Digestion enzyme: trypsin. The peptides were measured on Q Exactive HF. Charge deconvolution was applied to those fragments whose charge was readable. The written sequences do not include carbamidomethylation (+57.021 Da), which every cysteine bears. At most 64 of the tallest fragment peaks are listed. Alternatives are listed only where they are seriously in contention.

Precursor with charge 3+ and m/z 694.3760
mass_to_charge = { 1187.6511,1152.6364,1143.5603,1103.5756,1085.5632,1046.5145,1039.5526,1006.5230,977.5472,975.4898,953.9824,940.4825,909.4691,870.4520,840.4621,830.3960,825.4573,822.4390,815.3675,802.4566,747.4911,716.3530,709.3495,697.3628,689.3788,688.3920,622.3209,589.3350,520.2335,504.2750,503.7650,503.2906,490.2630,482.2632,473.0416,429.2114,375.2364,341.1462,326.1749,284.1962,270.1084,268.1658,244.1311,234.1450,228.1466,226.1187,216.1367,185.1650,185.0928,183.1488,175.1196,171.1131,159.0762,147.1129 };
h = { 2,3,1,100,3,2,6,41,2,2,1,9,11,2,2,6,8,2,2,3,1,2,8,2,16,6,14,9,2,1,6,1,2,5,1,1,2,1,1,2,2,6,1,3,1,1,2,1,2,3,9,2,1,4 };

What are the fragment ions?
* 175.1196 = y1
* 490.2630 = y4
* 589.3350 = y5
* 688.3920 = y6
* 825.4573 = y7
* 940.4825 = y8
* 1039.5526 = y9
* 1152.6364 = y10
* 840.4621 = y16++
* 159.0762 = b2
* 716.3530 = b8
* 830.3960 = b9
* 697.3628 = b14++
* 953.9824 = b19++

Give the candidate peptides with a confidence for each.
TGDKGSAVNVLVDHVVSIDR
ID confidence: 0.90

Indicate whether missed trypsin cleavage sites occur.
The sequence shows 1: after K4.

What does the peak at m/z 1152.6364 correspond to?
At m/z 1152.6364: y10, corresponding to the last 10 residues (LVDHVVSIDR), charge 1+.

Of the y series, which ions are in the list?
y1, y4, y5, y6, y7, y8, y9, y10 and y16.

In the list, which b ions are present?
b2, b8, b9, b14 and b19.